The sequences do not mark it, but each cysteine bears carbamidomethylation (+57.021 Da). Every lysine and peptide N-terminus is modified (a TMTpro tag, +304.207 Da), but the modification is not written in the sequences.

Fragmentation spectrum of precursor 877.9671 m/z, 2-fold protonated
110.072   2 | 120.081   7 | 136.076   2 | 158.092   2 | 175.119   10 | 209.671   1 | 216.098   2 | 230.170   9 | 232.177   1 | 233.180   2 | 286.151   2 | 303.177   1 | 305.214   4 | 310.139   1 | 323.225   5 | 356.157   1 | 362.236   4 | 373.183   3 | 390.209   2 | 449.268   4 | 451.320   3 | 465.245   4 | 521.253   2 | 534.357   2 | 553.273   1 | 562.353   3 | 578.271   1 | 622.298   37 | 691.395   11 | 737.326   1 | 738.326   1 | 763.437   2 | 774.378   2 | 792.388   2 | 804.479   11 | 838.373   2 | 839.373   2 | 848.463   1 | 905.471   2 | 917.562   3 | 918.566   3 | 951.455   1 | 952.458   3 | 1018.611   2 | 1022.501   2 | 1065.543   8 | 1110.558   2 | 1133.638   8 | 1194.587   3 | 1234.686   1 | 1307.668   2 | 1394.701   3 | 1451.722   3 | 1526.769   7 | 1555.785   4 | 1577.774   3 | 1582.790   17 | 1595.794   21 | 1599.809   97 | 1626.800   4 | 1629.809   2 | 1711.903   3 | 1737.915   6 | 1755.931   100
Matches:
  GSLELLTDTMSQR (prob. 99%)
PTMs: only the fixed ones
Theoretical neutral mass: 1753.9205 Da
Mass error: -0.5 ppm
Bond coverage: 12 of 12
Protein: Supervillin isoform X1 (SVIL, A0A9F5IXR4)
Protein positions: 400-412
Organism: Python bivittatus
Identified fragments: 175.12 = y1 | 303.18 = y2 | 390.21 = y3 | 521.25 = y4 | 622.30 = y5 | 737.33 = y6 | 838.37 = y7 | 951.46 = y8 | 362.24 = b1 | 449.27 = b2 | 562.35 = b3 | 691.40 = b4 | 804.48 = b5 | 917.56 = b6 | 1018.61 = b7 | 1133.64 = b8 | 1234.69 = b9 | 158.09 = y1-NH3 | 286.15 = y2-NH3 | 373.18 = y3-NH3 | 534.36 = a3 | 305.21 = tag ion

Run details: Sample source (organism): Python bivittatus. Experimental condition: material: heart ventricle tissue; mixed: pooled feeding timepoints (TMT multiplex). The peptides come from proteins digested with trypsin. Instrument for these spectra: Q Exactive HF-X. These are deconvoluted peaks, so an ion of higher charge, the precursor included, can appear at its 1+ m/z.